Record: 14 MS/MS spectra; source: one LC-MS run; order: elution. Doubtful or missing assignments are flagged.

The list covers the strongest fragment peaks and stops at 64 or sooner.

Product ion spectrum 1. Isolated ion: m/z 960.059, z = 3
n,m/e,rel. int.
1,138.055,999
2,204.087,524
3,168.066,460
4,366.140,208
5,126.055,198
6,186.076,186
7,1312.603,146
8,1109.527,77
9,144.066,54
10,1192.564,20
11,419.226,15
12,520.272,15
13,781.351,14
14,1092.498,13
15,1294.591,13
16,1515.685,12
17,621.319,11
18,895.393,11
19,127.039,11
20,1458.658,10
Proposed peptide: TIN[Glycan:HexNAc4Hex5Fuc1]C[Carbamidomethyl]TTGSQK (90%)
Mods: an N-glycan of composition HexNAc4Hex5Fuc1 on N3 and carbamidomethylation on C4; Backbone bonds with an ion: 5 of 9
Annotated peaks: {"419.23": "y4", "520.27": "y5", "621.32": "y6", "781.35": "y7", "895.39": "y8", "138.06": "HexNAc fragment oxonium", "144.07": "HexNAc fragment oxonium", "168.07": "HexNAc-2H2O oxonium", "186.08": "HexNAc-H2O oxonium", "204.09": "HexNAc oxonium", "366.14": "HexHexNAc oxonium", "1109.53": "Y0", "1312.60": "Y1", "1458.66": "Y1+Fuc", "1515.69": "Y2"}

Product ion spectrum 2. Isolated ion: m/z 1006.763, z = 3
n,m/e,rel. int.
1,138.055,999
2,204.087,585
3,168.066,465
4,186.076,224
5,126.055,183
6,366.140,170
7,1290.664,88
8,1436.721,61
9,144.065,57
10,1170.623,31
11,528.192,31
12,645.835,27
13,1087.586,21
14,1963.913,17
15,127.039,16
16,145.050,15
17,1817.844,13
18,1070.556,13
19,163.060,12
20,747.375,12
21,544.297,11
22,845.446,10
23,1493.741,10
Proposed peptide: unknown

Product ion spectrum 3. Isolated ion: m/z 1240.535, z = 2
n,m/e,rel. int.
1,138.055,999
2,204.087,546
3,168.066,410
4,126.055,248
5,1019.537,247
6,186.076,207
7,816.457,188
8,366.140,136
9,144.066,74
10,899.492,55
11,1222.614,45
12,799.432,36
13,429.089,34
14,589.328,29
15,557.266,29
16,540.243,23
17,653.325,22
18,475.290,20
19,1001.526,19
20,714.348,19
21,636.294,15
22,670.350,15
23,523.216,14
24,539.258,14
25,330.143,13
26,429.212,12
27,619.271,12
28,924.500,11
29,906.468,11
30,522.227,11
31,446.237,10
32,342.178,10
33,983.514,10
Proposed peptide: LN[Glycan:HexNAc5Hex4]NSQIK (90%)
Mods: an N-glycan of composition HexNAc5Hex4 on N2; Backbone bonds with an ion: 5 of 6
Annotated peaks: {"475.29": "y4", "589.33": "y5", "342.18": "b3", "429.21": "b4", "557.27": "b5", "670.35": "b6", "539.26": "b5-H2O", "540.24": "b5-NH3", "653.33": "b6-NH3", "138.06": "HexNAc fragment oxonium", "144.07": "HexNAc fragment oxonium", "168.07": "HexNAc-2H2O oxonium", "186.08": "HexNAc-H2O oxonium", "204.09": "HexNAc oxonium", "366.14": "HexHexNAc oxonium", "816.46": "Y0", "1019.54": "Y1", "1222.61": "Y2", "330.14": "internal NSQ"}

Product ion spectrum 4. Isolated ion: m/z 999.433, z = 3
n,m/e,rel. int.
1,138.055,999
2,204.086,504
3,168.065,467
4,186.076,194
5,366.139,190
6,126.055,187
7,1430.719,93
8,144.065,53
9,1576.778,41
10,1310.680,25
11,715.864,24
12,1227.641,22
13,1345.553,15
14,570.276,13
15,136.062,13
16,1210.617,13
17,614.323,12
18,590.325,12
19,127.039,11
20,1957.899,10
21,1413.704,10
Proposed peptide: no confident match

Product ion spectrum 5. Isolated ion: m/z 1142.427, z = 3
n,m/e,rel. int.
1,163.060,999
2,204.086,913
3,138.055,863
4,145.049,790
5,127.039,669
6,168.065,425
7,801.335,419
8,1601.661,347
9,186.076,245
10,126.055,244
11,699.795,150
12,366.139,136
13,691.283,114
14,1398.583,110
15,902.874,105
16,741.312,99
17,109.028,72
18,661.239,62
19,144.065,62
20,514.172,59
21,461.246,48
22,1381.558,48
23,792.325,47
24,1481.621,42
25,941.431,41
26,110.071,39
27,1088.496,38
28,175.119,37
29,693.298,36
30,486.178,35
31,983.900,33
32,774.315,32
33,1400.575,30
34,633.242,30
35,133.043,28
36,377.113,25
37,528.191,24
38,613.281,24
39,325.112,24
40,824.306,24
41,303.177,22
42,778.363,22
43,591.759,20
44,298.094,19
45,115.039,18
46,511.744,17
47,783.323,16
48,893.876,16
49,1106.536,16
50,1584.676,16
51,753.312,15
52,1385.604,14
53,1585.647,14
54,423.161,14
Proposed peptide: SEC[Carbamidomethyl]HFYN[Glycan:HexNAc2Hex10]GTQR (90%)
Mods: carbamidomethylation on C3 and an N-glycan of composition HexNAc2Hex10 on N7; Backbone bonds with an ion: 8 of 10
Annotated peaks: {"175.12": "y1", "303.18": "y2", "461.25": "y4", "511.74": "y8²⁺", "591.76": "y9²⁺", "377.11": "b3", "514.17": "b4", "661.24": "b5", "824.31": "b6", "486.18": "a4", "633.24": "a5", "138.06": "HexNAc fragment oxonium", "144.07": "HexNAc fragment oxonium", "168.07": "HexNAc-2H2O oxonium", "186.08": "HexNAc-H2O oxonium", "204.09": "HexNAc oxonium", "366.14": "HexHexNAc oxonium", "528.19": "Hex2HexNAc oxonium", "699.80": "Y0²⁺", "801.34": "Y1²⁺", "902.87": "Y2²⁺", "983.90": "Y3²⁺", "1398.58": "Y0", "1601.66": "Y1", "298.09": "internal C[Carbamidomethyl]H", "110.07": "imm. H", "133.04": "imm. C(cam)"}

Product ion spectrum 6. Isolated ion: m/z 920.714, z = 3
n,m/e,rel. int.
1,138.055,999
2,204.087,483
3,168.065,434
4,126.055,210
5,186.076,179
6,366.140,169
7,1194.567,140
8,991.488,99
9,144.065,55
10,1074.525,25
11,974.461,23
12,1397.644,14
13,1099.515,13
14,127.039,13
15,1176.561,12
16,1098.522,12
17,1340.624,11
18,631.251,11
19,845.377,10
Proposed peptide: LGAC[Carbamidomethyl]N[Glycan:HexNAc4Hex5Fuc1]DTLK (90%)
Mods: carbamidomethylation on C4 and an N-glycan of composition HexNAc4Hex5Fuc1 on N5; Backbone bonds with an ion: 2 of 8
Annotated peaks: {"631.25": "b6", "845.38": "b8", "138.06": "HexNAc fragment oxonium", "144.07": "HexNAc fragment oxonium", "168.07": "HexNAc-2H2O oxonium", "186.08": "HexNAc-H2O oxonium", "204.09": "HexNAc oxonium", "366.14": "HexHexNAc oxonium", "991.49": "Y0", "1194.57": "Y1", "1340.62": "Y1+Fuc", "1397.64": "Y2"}

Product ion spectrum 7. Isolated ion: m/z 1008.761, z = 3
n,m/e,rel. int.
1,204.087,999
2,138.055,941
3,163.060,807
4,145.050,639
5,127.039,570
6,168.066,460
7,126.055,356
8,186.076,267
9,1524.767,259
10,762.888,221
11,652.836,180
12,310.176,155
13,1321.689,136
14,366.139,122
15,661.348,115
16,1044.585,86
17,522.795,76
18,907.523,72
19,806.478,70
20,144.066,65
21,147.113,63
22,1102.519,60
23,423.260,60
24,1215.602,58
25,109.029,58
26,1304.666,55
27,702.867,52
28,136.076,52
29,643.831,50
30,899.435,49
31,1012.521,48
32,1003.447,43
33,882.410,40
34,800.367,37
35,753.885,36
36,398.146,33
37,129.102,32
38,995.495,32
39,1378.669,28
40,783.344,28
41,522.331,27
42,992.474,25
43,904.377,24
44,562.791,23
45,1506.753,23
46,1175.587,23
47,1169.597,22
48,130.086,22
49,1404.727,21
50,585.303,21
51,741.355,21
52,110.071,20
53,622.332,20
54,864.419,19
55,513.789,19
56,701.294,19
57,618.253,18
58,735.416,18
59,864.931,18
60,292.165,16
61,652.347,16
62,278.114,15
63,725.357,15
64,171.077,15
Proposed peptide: YN[Glycan:HexNAc2Hex8]HTGQVVIYK (90%)
Mods: an N-glycan of composition HexNAc2Hex8 on N2; Backbone bonds with an ion: 8 of 10
Annotated peaks: {"147.11": "y1", "310.18": "y2", "423.26": "y3", "522.33": "y4", "806.48": "y7", "907.52": "y8", "1044.59": "y9", "522.80": "y9²⁺", "278.11": "b2", "701.29": "b6", "800.37": "b7", "899.44": "b8", "1012.52": "b9", "1175.59": "b10", "129.10": "y1-H2O", "130.09": "y1-NH3", "292.17": "y2-H2O", "513.79": "y9-H2O²⁺", "398.15": "b3-NH3", "783.34": "b7-NH3", "882.41": "b8-NH3", "995.50": "b9-NH3", "138.06": "HexNAc fragment oxonium", "144.07": "HexNAc fragment oxonium", "168.07": "HexNAc-2H2O oxonium", "186.08": "HexNAc-H2O oxonium", "204.09": "HexNAc oxonium", "366.14": "HexHexNAc oxonium", "661.35": "Y0²⁺", "762.89": "Y1²⁺", "864.42": "Y2²⁺", "1321.69": "Y0", "1524.77": "Y1", "110.07": "imm. H", "136.08": "imm. Y"}

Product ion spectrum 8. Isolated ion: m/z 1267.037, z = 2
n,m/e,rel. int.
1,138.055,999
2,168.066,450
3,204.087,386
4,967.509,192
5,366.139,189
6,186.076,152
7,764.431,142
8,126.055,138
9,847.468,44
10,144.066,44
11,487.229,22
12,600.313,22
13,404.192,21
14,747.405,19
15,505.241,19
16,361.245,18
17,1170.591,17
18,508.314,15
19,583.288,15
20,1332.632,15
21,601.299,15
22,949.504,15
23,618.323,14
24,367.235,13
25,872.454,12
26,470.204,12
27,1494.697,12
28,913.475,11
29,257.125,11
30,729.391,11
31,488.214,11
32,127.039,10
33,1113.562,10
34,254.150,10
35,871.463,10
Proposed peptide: AAN[Glycan:HexNAc4Hex5Fuc1]FTLK (90%)
Mods: an N-glycan of composition HexNAc4Hex5Fuc1 on N3; Backbone bonds with an ion: 4 of 6
Annotated peaks: {"361.25": "y3", "508.31": "y4", "257.13": "b3", "404.19": "b4", "505.24": "b5", "618.32": "b6", "487.23": "b5-H2O", "488.21": "b5-NH3", "600.31": "b6-H2O", "601.30": "b6-NH3", "138.06": "HexNAc fragment oxonium", "144.07": "HexNAc fragment oxonium", "168.07": "HexNAc-2H2O oxonium", "186.08": "HexNAc-H2O oxonium", "204.09": "HexNAc oxonium", "366.14": "HexHexNAc oxonium", "764.43": "Y0", "967.51": "Y1", "1113.56": "Y1+Fuc", "1170.59": "Y2", "1332.63": "Y3", "1494.70": "Y4"}

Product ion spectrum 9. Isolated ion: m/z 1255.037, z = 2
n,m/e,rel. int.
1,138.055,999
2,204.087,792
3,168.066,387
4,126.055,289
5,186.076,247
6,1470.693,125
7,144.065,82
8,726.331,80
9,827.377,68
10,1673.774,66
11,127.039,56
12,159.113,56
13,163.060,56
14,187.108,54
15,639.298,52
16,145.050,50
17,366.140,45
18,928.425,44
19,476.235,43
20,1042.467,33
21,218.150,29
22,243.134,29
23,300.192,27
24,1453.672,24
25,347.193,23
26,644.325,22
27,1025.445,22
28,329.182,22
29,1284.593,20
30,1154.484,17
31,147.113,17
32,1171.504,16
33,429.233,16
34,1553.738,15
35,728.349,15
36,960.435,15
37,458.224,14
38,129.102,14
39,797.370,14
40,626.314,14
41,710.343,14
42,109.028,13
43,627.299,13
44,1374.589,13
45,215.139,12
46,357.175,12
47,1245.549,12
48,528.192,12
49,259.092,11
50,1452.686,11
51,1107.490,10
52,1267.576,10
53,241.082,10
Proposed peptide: SVLENTTSYEEAK carrying about 1038 Da of N-glycan of unsettled composition (90%)
Annotated peaks: {"147.11": "y1", "218.15": "y2", "347.19": "y3", "476.24": "y4", "639.30": "y5", "726.33": "y6", "827.38": "y7", "928.43": "y8", "1042.47": "y9", "1171.50": "y10", "1284.59": "y11", "187.11": "b2", "300.19": "b3", "429.23": "b4", "644.33": "b6", "129.10": "y1-H2O", "329.18": "y3-H2O", "458.22": "y4-H2O", "1025.45": "y9-NH3", "1154.48": "y10-NH3", "1267.58": "y11-NH3", "626.31": "b6-H2O", "627.30": "b6-NH3", "728.35": "b7-NH3", "1107.49": "b10-NH3", "159.11": "a2", "138.06": "HexNAc fragment oxonium", "144.07": "HexNAc fragment oxonium", "168.07": "HexNAc-2H2O oxonium", "186.08": "HexNAc-H2O oxonium", "204.09": "HexNAc oxonium", "366.14": "HexHexNAc oxonium", "528.19": "Hex2HexNAc oxonium", "1470.69": "Y0", "1673.77": "Y1", "215.14": "internal LE-CO", "241.08": "internal EE-H2O", "243.13": "internal LE", "259.09": "internal EE", "357.18": "internal LEN"}

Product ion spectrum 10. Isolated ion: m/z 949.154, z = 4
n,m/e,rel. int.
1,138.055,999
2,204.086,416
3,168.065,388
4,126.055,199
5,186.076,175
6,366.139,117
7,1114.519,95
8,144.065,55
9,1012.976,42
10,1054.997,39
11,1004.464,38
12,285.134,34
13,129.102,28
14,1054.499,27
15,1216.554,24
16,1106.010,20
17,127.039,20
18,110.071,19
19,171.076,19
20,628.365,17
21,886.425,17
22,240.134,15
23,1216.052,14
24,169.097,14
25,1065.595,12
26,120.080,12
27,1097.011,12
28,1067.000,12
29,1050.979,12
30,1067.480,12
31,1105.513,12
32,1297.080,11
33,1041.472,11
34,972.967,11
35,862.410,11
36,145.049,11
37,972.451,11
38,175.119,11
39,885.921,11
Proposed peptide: unidentified

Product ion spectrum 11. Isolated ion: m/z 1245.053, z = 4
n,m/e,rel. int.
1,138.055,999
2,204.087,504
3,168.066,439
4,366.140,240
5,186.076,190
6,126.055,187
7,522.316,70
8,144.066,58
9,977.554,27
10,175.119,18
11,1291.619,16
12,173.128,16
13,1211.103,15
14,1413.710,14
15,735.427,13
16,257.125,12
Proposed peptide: unidentified

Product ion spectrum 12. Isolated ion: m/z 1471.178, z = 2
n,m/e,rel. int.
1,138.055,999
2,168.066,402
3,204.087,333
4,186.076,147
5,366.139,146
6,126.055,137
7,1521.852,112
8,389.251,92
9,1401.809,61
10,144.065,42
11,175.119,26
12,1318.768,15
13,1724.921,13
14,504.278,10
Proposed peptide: LIN[Glycan:HexNAc4Hex5]LTFLDLTR (90%)
Mods: an N-glycan of composition HexNAc4Hex5 on N3; Backbone bonds with an ion: 3 of 10
Annotated peaks: {"175.12": "y1", "389.25": "y3", "504.28": "y4", "138.06": "HexNAc fragment oxonium", "144.07": "HexNAc fragment oxonium", "168.07": "HexNAc-2H2O oxonium", "186.08": "HexNAc-H2O oxonium", "204.09": "HexNAc oxonium", "366.14": "HexHexNAc oxonium", "1318.77": "Y0", "1521.85": "Y1", "1724.92": "Y2"}

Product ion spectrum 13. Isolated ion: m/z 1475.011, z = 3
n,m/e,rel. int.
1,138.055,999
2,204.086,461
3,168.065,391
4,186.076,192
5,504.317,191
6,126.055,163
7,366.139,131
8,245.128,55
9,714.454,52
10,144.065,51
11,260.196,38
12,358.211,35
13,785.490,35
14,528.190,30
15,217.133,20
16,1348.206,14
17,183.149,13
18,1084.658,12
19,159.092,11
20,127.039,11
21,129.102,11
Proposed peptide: none found

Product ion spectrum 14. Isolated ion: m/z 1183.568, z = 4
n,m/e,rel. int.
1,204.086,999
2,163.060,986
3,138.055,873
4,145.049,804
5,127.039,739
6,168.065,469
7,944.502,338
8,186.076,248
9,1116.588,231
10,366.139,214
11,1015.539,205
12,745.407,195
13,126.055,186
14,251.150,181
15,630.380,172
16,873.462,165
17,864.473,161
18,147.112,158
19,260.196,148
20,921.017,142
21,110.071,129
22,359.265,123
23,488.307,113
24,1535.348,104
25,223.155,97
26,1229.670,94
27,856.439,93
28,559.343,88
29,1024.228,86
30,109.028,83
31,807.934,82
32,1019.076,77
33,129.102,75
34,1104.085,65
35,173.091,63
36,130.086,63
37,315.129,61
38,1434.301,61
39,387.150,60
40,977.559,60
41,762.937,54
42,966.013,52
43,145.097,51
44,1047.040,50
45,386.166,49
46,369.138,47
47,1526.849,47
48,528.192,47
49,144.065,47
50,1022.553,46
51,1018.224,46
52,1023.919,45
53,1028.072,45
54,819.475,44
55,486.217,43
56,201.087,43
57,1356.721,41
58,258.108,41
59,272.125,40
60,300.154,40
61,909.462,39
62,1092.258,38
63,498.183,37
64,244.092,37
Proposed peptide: no peptide assigned

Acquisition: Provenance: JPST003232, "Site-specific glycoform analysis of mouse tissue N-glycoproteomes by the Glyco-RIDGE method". organism=Mus musculus. The study maps site-specific N-glycoforms across six mouse tissues (kidney, liver, pancreas, spleen, stomach, testis) to compare glycan heterogeneity between tissues. It uses an MS1-based glycopeptide detection method (Glyco-RIDGE). Glycopeptides were desialylated and some were fractionated on reversed-phase (ODS) before LC-MS. Recorded for this sample: material: spleen. Cleaved with trypsin. The instrument was LTQ Orbitrap Velos.